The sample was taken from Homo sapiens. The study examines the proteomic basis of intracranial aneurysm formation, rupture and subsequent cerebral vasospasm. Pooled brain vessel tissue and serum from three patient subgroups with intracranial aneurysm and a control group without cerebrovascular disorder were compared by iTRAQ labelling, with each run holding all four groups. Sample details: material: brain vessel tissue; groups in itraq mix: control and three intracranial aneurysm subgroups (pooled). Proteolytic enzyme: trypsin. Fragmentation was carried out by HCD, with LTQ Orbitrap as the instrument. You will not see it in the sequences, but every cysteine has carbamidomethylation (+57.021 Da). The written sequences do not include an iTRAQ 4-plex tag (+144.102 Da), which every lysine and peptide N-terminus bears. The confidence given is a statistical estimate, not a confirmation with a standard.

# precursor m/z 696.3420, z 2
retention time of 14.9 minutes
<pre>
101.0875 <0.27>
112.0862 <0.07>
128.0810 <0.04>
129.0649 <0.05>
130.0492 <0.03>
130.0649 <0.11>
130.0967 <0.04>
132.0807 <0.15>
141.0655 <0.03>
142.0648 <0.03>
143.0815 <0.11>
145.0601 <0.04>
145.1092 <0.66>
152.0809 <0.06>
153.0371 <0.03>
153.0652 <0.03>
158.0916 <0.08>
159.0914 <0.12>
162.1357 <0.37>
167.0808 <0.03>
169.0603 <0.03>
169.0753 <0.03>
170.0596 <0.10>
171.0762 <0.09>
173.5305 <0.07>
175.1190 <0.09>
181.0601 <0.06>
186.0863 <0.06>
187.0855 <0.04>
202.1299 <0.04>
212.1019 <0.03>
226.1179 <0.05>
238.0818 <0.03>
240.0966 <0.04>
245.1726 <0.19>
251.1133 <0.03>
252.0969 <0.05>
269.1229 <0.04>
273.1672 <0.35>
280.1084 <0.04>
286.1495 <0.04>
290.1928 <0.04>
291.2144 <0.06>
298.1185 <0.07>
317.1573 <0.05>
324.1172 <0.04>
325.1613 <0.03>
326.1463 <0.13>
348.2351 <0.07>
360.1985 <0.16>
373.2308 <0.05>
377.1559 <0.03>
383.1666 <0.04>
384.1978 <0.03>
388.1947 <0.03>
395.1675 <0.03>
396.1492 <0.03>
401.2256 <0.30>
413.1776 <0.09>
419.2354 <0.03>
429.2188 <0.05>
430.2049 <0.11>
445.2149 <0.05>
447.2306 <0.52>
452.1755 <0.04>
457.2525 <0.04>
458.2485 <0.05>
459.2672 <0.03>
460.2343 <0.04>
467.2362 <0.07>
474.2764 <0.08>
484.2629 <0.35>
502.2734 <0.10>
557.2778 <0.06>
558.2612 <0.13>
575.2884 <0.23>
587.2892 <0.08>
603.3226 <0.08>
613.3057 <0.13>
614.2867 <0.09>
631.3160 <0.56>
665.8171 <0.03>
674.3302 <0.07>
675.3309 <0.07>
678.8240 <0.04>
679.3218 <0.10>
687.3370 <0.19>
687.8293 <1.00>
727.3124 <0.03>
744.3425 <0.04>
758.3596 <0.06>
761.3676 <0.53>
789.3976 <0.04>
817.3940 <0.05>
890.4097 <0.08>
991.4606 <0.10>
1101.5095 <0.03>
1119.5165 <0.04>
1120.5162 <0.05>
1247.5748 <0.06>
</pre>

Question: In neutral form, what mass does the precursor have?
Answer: With 1.00728 as the proton mass, (m/z − 1.00728) × 2 = 1390.669 Da.

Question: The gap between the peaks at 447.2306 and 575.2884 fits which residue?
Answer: Peak-to-peak difference 128.0578; matches glutamine (Q), residue mass 128.0586.

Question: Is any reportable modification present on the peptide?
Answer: The answer is no.

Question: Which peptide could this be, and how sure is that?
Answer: QQTEWQSGQR
P(correct): 0.99

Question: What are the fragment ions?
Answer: precursor-NH3^2 (687.8293); tag ion (145.1092); b4 (631.3160); y6 (761.3676); y4 (447.2306); b1 (273.1672); b3-H2O (484.2629); b2 (401.2256); y5 (575.2884); a1 (245.1726); precursor-H2O^2 (687.3370); y3 (360.1985); b4-H2O (613.3057); y5-NH3 (558.2612); immonium W (159.0914); y4-NH3 (430.2049); b3 (502.2734); y8 (991.4606); y1 (175.1190); b4-NH3 (614.2867); a4 (603.3226); y7 (890.4097); a3 (474.2764); y1-NH3 (158.0916); immonium R-NH3 (112.0862); y5-H2O (557.2778); internal-GQ (186.0863); y4-H2O (429.2188); a2 (373.2308); b5 (817.3940); y2-NH3 (286.1495); a5 (789.3976); y6-NH3 (744.3425); y9 (1119.5165); internal-SG (145.0601); y9-H2O (1101.5095); b2-NH3 (384.1978)